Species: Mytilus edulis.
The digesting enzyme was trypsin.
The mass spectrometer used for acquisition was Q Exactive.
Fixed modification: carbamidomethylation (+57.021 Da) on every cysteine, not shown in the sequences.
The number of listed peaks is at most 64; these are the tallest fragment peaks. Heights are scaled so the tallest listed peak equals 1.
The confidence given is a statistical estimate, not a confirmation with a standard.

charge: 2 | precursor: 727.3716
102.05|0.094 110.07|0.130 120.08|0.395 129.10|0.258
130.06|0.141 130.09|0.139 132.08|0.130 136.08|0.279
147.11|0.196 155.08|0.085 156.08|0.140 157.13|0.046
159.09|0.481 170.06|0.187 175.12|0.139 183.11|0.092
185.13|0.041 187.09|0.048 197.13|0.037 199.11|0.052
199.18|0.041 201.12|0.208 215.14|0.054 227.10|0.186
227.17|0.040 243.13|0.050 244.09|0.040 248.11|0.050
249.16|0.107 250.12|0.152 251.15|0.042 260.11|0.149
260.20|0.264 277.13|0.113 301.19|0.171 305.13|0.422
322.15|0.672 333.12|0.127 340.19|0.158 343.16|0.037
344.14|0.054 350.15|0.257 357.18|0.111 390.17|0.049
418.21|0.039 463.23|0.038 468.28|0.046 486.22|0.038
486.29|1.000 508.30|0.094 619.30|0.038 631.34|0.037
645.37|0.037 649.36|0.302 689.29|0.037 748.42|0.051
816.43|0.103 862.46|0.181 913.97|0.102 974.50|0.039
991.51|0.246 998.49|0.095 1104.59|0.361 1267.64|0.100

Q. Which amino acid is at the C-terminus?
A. The residue is lysine (K).

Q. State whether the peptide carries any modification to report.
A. Negative.

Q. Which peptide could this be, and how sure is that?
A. WYLENVYPELK (confident, 99%)

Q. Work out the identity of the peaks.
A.
- 147.11: y1
- 260.20: y2
- 486.29: y4
- 649.36: y5
- 748.42: y6
- 862.46: y7
- 991.51: y8
- 1104.59: y9
- 1267.64: y10
- 350.15: b2
- 463.23: b3
- 129.10: y1-H2O
- 130.09: y1-NH3
- 468.28: y4-H2O
- 631.34: y5-H2O
- 689.29: b5-NH3
- 322.15: a2
- 199.11: int(PE-CO)
- 215.14: int(LE-CO)
- 227.10: int(PE)
- 243.13: int(LE)
- 244.09: int(EN)
- 340.19: int(PEL)
- 343.16: int(ENV)
- 357.18: int(LEN)
- 390.17: int(YPE)
- 102.05: immonium E
- 136.08: immonium Y
- 159.09: immonium W

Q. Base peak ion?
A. The signal at m/z 486.29 corresponds to y4, namely the last 4 residues (PELK), charge 1+.

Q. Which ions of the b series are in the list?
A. b2 and b3.

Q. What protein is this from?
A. Polypeptide N-acetylgalactosaminyltransferase (MEDL_2919, A0A8S3PXW3), residues 447 to 457.

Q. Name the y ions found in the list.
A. y1, y2, y4, y5, y6, y7, y8, y9 and y10.